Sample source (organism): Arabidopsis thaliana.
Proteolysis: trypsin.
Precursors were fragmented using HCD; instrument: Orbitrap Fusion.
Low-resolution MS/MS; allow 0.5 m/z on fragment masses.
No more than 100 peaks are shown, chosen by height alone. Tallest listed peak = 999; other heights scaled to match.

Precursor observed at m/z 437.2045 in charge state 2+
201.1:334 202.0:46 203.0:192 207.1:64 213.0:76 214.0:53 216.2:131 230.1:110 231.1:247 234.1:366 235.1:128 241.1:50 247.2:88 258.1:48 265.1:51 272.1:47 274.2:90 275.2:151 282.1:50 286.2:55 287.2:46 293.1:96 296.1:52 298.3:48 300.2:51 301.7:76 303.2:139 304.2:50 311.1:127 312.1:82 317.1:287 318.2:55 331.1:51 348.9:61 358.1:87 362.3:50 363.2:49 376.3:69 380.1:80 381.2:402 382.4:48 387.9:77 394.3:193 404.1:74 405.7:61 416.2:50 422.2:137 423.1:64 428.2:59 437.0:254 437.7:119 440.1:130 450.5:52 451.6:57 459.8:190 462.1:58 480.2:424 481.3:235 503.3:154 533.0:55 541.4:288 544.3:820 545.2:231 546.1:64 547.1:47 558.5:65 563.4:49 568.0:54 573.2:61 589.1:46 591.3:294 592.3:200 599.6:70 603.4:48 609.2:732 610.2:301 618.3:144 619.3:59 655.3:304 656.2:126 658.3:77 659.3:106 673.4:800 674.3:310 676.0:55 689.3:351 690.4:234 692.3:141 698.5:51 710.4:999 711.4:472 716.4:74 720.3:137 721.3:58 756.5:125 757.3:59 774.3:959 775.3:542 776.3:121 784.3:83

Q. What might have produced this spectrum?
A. VTEYM[Oxidation]SK
Estimated confidence: confident, 98%

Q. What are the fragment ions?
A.
m/z 774.3: y(6)
m/z 544.3: y(4)
m/z 673.4: y(5)
m/z 775.3: y(6) isotope
m/z 381.2: y(3)
m/z 234.1: y(2)
m/z 201.1: b(2)
m/z 674.3: y(5) isotope
m/z 545.2: y(4) isotope
m/z 216.2: y(2)-18
m/z 382.4: y(3) isotope

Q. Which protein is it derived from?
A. Splicing factor Cactin (CTN, F4I2J8), residues 90 to 96; number of other genes with the same peptide: 2.

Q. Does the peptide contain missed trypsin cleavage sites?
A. No missed cleavages.